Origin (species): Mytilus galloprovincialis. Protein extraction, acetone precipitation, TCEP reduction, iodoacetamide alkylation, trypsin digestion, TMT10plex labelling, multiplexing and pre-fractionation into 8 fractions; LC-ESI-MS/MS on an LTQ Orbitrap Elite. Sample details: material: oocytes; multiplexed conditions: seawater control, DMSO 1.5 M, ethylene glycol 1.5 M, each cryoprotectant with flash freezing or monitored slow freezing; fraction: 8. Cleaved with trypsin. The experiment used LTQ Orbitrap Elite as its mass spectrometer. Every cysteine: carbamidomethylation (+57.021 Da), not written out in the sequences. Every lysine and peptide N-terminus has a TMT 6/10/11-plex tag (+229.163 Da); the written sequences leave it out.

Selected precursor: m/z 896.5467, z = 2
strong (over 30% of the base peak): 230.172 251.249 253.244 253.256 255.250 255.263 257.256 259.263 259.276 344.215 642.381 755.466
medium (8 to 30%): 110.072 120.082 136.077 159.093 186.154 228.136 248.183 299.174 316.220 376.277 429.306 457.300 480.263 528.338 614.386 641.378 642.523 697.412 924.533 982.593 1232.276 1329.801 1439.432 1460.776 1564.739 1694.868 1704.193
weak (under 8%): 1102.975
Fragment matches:
m/z 376.28: y1+
m/z 697.41: y4+
m/z 924.53: y6+
m/z 344.22: b1+
m/z 457.30: b2+
m/z 528.34: b3+
m/z 642.38: b4+
m/z 755.47: b5+
m/z 982.59: b7+
m/z 316.22: a1+
m/z 429.31: a2+
m/z 614.39: a4+
m/z 299.17: LAN internal
m/z 120.08: imm(F)
m/z 230.17: cleaved tag
Match: NLANIINISSFK (confidence 99%)
Modified residues: only the fixed ones
Chemical formula: C76[13C]8H140N18[15N]2O22
Mass error: +7.2 ppm
Intensity explained: 34%
Bonds covered: 9 of 11
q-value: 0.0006
Protein: Family 31 glucosidase KIAA1161 (MGAL_10B063783, A0A8B6H031)
Position in protein: 468-479
Residues whose order the peaks leave open: S9-F11